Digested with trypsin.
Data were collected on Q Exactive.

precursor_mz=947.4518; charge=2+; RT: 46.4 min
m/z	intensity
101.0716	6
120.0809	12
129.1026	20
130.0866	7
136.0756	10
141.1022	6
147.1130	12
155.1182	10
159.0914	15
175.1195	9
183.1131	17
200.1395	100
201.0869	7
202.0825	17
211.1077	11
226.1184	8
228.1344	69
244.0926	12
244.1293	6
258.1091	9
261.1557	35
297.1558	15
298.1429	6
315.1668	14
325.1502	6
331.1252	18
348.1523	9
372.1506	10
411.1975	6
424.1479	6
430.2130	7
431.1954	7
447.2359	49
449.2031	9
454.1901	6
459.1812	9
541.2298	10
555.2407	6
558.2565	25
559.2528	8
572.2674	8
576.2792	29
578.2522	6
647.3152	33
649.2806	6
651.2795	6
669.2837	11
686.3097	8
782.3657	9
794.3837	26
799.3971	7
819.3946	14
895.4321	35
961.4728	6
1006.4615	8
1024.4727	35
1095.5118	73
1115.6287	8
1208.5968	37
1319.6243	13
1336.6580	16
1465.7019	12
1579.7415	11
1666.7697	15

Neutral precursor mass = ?
First m/z − 1.00728, then × 2: 1892.889 Da.

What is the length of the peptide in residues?
A total of 16 residues.

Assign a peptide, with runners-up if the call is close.
NLSNEQLAETFAEWNK, 0.99

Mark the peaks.
147.1130,y1
261.1557,y2
447.2359,y3
576.2792,y4
647.3152,y5
794.3837,y6
895.4321,y7
1024.4727,y8
1095.5118,y9
1208.5968,y10
1336.6580,y11
1465.7019,y12
1579.7415,y13
1666.7697,y14
228.1344,b2
315.1668,b3
558.2565,b5
686.3097,b6
799.3971,b7
129.1026,y1-H2O
130.0866,y1-NH3
244.1293,y2-NH3
430.2130,y3-NH3
559.2528,y4-NH3
1006.4615,y8-H2O
1319.6243,y11-NH3
211.1077,b2-NH3
297.1558,b3-H2O
298.1429,b3-NH3
411.1975,b4-H2O
541.2298,b5-NH3
669.2837,b6-NH3
782.3657,b7-NH3
200.1395,a2
201.0869,internal AE
202.0825,internal SN
244.0926,internal NE
258.1091,internal EQ
331.1252,internal SNE
372.1506,internal NEQ
449.2031,internal AETF
459.1812,internal SNEQ
101.0716,imm. Q
120.0809,imm. F
159.0914,imm. W

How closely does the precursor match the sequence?
The calculated m/z comes out at 947.4525, for an error of -0.7 ppm.

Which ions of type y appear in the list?
y1, y2, y3, y4, y5, y6, y7, y8, y9, y10, y11, y12, y13 and y14.

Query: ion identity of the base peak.
m/z 200.1395 = a2; the first 2 residues (NL), charge 1+, minus CO.